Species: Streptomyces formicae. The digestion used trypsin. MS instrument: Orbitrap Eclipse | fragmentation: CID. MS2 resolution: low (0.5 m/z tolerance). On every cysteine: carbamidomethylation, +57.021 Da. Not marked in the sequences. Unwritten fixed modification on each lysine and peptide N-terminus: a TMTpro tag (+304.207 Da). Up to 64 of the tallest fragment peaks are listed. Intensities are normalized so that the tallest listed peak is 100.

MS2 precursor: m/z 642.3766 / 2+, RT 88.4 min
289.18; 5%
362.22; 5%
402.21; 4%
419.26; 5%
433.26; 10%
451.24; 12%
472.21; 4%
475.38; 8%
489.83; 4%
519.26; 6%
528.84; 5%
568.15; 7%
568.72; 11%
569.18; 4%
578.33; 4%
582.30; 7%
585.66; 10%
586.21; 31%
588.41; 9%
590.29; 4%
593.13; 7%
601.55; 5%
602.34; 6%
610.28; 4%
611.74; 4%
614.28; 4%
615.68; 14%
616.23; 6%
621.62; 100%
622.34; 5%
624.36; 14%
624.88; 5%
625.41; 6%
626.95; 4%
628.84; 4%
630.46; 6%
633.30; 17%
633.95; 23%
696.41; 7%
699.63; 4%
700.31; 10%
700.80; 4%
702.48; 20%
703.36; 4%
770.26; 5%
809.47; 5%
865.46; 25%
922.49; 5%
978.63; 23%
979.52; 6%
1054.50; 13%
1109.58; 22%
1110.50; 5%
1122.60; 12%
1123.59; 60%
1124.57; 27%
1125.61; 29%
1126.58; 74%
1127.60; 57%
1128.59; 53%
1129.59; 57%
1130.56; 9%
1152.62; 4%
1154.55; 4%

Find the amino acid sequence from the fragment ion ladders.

The precursor's neutral mass is 1282.739 Da, given m/z 642.3766 and charge 2+.

From the C-terminus, the y series, with water plus one proton (19.018) as its origin:
y(n) 419.26: +400.24 = a stretch that the mass alone does not identify
y(n) 582.30: +163.04 = Y
y(n) 696.41: +114.11 = N
y(n) 809.47: +113.06 = L/I
y(n) 922.49: +113.02 = L/I
From the last y ion up to MH+: 361.26 = G with the terminal +304.21

b series read N-terminus first; origin at a proton (1.007):
b1 362.22: +361.21 = G with the terminal +304.21
b2 475.38: +113.16 = L/I
b3 588.41: +113.03 = L/I
b4 702.48: +114.07 = N
b5 865.46: +162.98 = Y
b6 978.63: +113.17 = L/I
b7 1109.58: +130.95 = M
From: last b ion; to: whole peptide (MH+ - H2O); difference: 156.16 = R

The spectrum matches GLINYLMR, whose calculated mass is 1282.739 Da. Note that the steps do not separate L from I.

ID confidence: 0.99
Assigned peaks: y2-NH3 289.18, b1 362.22, y3-NH3 402.21, y3 419.26, b2 475.38, y4 582.30, b3 588.41, precursor-H2O 2+ 633.30, y5 696.41, b4 702.48, b4 isotope 703.36, y6 809.47, b5 865.46, y7 922.49, b6 978.63, b6 isotope 979.52, b7 1109.58, b7 isotope 1110.50